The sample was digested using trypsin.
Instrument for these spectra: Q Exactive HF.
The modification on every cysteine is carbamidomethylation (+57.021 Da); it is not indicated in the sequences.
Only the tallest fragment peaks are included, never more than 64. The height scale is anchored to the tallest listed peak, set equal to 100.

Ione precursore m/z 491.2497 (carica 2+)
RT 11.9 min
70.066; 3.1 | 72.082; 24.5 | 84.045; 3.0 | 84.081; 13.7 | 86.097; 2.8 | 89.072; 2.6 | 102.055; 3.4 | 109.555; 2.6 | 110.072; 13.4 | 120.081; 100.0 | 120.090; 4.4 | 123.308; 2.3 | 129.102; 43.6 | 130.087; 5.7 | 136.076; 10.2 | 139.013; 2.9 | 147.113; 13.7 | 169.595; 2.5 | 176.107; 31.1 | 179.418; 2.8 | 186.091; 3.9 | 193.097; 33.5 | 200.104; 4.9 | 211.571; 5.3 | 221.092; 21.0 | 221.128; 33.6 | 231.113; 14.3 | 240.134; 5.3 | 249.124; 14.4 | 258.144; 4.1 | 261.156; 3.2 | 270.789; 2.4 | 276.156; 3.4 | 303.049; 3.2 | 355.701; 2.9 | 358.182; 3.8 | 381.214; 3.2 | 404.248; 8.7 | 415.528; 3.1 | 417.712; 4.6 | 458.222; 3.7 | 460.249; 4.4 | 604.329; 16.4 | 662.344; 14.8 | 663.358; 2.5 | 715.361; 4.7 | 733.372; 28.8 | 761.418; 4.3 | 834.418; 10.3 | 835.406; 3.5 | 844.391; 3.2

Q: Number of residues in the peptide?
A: 8 amino acid residues.

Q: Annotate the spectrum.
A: 84.05 imm(E-H2O), 84.08 imm(K-NH3), 102.06 imm(E), 120.08 imm(F), 129.10 y1-H2O, 130.09 y1-NH3, 147.11 y1, 221.13 a2, 231.11 b2-H2O, 249.12 b2, 258.14 y2-H2O, 276.16 y2, 358.18 y6-H2O++, 404.25 y3, 417.71 y7++, 458.22 int EAEK, 604.33 y5, 715.36 y6-H2O, 733.37 y6, 834.42 y7

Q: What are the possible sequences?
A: FTEAEKEK
Match confidence: high

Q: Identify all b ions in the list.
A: b2.